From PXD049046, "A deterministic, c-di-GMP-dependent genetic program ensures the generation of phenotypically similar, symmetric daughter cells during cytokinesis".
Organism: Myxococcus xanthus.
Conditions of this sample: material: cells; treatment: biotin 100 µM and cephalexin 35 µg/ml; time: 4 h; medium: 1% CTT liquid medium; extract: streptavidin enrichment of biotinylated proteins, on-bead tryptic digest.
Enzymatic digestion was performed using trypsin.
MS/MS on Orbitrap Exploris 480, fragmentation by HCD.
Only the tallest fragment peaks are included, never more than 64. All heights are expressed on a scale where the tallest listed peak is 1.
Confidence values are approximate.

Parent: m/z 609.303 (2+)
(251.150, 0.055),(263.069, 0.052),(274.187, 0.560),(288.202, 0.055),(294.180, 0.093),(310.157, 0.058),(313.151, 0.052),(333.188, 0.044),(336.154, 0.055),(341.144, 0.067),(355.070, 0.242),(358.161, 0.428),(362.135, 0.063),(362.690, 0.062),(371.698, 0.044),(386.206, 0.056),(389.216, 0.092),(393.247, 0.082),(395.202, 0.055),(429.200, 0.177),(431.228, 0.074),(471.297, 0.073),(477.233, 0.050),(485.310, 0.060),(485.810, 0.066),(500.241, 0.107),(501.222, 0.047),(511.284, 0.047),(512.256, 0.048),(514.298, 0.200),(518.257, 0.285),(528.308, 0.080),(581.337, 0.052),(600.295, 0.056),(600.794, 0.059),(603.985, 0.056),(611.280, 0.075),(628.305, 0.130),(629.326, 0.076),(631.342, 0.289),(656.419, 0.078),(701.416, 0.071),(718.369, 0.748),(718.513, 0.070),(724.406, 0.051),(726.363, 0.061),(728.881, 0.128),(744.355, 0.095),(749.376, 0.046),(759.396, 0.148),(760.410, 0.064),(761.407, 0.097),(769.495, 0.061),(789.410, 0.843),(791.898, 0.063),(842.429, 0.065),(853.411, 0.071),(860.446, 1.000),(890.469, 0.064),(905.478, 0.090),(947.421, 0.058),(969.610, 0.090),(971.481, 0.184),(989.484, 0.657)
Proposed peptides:
#1 DLEAASLEDVR	confident
Elemental formula: C50H84N14O21; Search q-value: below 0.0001
Assigned peaks: y2 274.187, y3 389.216, y4 518.257, y5 631.342, y6 718.369, y7 789.410, y7++ 395.202, y8 860.446, y9 989.484, b3 358.161, b4 429.200, b5 500.241, y4-NH3 501.222, y7-H2O++ 386.206, y8-H2O 842.429, y9-H2O 971.481, precursor-H2O++ 600.295, precursor-NH3++ 600.794